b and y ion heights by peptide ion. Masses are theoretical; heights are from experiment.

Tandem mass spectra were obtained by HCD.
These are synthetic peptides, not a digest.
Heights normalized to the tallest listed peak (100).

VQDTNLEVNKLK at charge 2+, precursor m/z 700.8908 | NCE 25
<pre>
147.113: 12 y1+
228.134: 62 b2+
260.197: 12 y2+
343.161: 25 b3+
444.209: 12 b4+
502.335: 12 y4+
529.814: 6 y9++
587.327: 25 y10++
601.403: 19 y5+
651.357: 50 y11++
671.336: 6 b6+
730.446: 25 y6+
800.378: 6 b7+
843.530: 12 y7+
957.573: 19 y8+
1058.620: 25 y9+
1173.647: 100 y10+
1254.669: 12 b11+
</pre>

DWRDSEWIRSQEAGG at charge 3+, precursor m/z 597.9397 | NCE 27
<pre>
133.061: 32 y2+
204.098: 8 y3+
395.162: 2 b6++
488.201: 3 b7++
622.794: 5 b9++
704.332: 5 y7+
730.339: 23 b11++
789.316: 10 b6+
794.861: 100 b12++
830.379: 90 b13++
858.890: 10 b14++
975.396: 5 b7+
</pre>

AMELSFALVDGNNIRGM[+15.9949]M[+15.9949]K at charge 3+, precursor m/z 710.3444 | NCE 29
<pre>
203.085: 73 b2+
294.148: 3 y2+
332.127: 70 b3+
445.212: 8 b4+
498.205: 4 y4+
526.752: 21 y9++
532.244: 4 b5+
584.266: 17 y10++
633.800: 33 y11++
654.306: 3 y5+
690.342: 56 y12++
725.861: 68 y13++
767.390: 29 y6+
799.395: 47 y14++
842.911: 100 y15++
881.433: 3 y7+
899.453: 49 y16++
963.974: 41 y17++
1052.498: 17 y9+
1167.525: 20 y10+
1266.593: 10 y11+
</pre>